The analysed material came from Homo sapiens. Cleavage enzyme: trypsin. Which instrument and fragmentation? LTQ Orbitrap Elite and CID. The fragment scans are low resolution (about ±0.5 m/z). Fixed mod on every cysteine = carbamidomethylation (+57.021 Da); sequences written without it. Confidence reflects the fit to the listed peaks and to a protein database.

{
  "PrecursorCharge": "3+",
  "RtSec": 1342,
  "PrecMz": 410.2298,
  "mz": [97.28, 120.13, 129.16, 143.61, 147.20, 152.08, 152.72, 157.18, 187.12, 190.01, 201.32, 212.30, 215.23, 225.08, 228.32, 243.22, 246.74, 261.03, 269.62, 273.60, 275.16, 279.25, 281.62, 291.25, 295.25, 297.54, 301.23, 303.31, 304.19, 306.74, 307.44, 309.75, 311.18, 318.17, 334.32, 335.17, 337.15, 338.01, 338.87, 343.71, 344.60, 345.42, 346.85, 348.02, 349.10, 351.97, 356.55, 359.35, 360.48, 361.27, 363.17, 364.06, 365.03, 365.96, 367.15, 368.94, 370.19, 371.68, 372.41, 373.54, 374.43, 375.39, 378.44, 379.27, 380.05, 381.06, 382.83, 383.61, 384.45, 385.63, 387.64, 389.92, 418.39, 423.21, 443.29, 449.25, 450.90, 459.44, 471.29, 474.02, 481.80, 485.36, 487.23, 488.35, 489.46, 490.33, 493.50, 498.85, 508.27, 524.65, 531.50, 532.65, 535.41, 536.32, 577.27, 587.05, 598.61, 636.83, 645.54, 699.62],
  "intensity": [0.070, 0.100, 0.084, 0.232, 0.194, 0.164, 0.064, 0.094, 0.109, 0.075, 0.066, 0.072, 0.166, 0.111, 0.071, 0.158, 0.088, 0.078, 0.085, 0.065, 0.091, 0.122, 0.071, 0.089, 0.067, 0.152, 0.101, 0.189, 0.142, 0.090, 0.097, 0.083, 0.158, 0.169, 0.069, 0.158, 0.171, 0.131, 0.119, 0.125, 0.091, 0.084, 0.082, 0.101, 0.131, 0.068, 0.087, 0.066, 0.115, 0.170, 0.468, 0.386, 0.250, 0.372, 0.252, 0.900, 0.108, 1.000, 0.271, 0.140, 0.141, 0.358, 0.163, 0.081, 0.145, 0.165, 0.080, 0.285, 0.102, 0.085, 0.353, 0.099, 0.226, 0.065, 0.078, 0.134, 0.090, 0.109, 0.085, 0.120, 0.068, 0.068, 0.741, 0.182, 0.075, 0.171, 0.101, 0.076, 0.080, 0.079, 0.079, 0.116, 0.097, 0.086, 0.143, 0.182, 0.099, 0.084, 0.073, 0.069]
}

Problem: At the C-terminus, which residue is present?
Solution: The residue is lysine (K).

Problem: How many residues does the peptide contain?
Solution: 11 amino acid residues.

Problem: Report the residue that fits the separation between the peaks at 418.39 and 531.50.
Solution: Gap of 113.11 observed, consistent with residue mass 113.08 for leucine or isoleucine (L/I).

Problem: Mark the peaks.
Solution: 371.68 (y6++); 487.23 (b5); 418.39 (y3); 147.20 (y1); 303.31 (y2); 488.35 (b5 isotope); 301.23 (a3 or y8+++); 450.90 (y8++); 129.16 (a1 or y1-H2O); 531.50 (y4); 645.54 (y5)

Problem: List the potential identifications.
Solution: RTASAPNLDRK
Confidence: 0.98

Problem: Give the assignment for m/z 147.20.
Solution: The ion at m/z 147.20 is y1, corresponding to the last residue (K), charge 1+.

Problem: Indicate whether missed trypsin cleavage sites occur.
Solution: Total missed: 2 (after R1 and R10).

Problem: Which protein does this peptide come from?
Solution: Isoform 2 of Liprin-beta-1 (PPFIBP1, Q86W92-2), residues 520 to 530.

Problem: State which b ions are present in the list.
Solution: b5.